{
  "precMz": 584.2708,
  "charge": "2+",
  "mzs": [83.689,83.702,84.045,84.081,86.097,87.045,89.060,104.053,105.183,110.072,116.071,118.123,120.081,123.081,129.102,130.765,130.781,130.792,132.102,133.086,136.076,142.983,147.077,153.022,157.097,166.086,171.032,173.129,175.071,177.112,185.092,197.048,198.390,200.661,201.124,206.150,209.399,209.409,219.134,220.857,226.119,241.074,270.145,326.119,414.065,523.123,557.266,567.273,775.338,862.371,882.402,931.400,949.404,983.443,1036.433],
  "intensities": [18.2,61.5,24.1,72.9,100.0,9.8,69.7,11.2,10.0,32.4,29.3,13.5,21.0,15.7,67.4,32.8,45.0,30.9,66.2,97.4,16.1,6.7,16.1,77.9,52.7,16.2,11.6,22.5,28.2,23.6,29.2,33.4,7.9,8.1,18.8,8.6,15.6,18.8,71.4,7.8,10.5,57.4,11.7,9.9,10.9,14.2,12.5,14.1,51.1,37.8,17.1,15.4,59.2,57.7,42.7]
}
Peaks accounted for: 132.10 = y_1 +L; 219.13 = y_2 +S; 882.40 = y_8; 983.44 = y_9 +T; 185.09 = b_2 +SP; 557.27 = b_5 +TDR; 775.34 = b_7 +SM; 862.37 = b_8 +S; 949.40 = b_9 +S; 1036.43 = b_10 +S; 201.12 = y_2-H2O; 931.40 = b_9-H2O; 157.10 = a_2; 86.10 = imm L/I; 104.05 = imm M
Sequences that fit:
1. SPTDRSMSSSL	99%
Modified residues: none; Chemical formula: C45H78N14O20S; Theoretical neutral mass: 1166.5238 Da; Share of listed intensity explained: 37%; Bond coverage: 7 of 10; From protein: Mediator of RNA polymerase II transcription subunit 24 (MED24, O75448); Location: 873-883; Species: Homo sapiens; Neutral mass: 1166.527 Da; Order taken from the database: S1-P2, D4-R5, S6-M7

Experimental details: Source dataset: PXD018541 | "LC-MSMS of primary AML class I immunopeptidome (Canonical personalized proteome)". This sample is of Homo sapiens origin. About 98 million thawed leukemic blasts were snap-frozen. MHC class I peptides were immunopurified and analysed by label-free LC-MS/MS on a Q Exactive HF, mostly in two technical replicates per sample. Conditions of this sample: material: leukemic blasts; clinical group: acute myeloid leukemia; extract: MHC class I peptides. Protease treatment was omitted before the peptides were measured. Source instrument: Q Exactive HF.